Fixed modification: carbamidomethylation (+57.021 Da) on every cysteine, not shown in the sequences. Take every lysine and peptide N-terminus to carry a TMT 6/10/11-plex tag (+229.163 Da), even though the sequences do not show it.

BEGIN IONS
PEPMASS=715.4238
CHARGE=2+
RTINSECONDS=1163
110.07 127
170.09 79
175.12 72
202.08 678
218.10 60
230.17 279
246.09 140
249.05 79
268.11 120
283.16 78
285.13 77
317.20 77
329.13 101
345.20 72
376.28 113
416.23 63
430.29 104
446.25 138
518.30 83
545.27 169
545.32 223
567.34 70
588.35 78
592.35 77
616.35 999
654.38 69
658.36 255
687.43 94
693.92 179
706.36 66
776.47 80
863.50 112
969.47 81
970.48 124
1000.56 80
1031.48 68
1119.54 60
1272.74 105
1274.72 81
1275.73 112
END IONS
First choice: SLHSAIESK, 99%
PTMs: only the fixed ones; Calculated monoisotopic mass: 1428.8342 Da; Intensity explained: 21%; Cleavages seen: 6 of 8; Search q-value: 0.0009; Protein match: Probable dual-specificity RNA methyltransferase RlmN (rlmN, A0A1Z3W353); Measured neutral mass: 1428.833 Da; Order not shown by the fragments: A5-I6, E7-S8
Fragment ions:
110.07 → imm H
230.17 → tag ion
317.20 → b1
376.28 → y1
430.29 → b2
567.34 → b3
592.35 → y3
654.38 → b4
776.47 → y5
863.50 → y6
1000.56 → y7

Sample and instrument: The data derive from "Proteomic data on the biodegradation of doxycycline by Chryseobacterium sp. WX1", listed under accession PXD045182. Taxonomy: Chryseobacterium sp. P567. Sample conditions: strain: WX1; material: cells; time: 24 h; medium: doxycycline degradation medium. The sample was digested using trypsin. Tandem mass spectra were obtained on Orbitrap Exploris 480 by means of HCD fragmentation.